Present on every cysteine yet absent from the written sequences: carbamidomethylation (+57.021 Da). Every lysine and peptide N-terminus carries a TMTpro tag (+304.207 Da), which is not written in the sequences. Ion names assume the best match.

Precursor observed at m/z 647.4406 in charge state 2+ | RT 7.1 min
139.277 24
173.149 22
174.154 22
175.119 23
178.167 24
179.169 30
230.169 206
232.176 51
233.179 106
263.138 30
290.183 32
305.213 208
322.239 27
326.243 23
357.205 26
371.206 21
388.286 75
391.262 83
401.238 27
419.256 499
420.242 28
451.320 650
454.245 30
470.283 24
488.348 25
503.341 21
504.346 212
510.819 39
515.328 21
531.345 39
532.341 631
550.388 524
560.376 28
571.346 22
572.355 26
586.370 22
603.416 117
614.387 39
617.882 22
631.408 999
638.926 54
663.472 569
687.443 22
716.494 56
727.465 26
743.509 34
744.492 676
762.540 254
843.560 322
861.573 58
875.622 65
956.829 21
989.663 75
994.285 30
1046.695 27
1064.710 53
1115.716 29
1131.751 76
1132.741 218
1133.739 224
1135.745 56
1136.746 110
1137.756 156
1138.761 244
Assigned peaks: 451.320 (y1 +K), 550.388 (y2 +V), 663.472 (y3 +L), 762.540 (y4 +V), 875.622 (y5 +L), 419.256 (b2 +GG), 532.341 (b3 +L), 631.408 (b4 +V), 744.492 (b5 +L), 843.560 (b6 +V), 391.262 (a2), 504.346 (a3), 603.416 (a4), 716.494 (a5), 638.926 (parent-NH3^2+), 326.243 (int LVL), 305.213 (tag ion)
Call: GGLVLVK (60%)
Precursor neutral mass: 1292.867 Da

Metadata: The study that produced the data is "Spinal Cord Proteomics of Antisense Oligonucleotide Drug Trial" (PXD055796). Source species: Homo sapiens. Recorded for this sample: run type: fraction series; material: spinal cord tissue; extract: high-pH reversed-phase peptide fraction; fraction: 28. The protease used was trypsin. Fragmentation was carried out by HCD, with Orbitrap Astral as the instrument.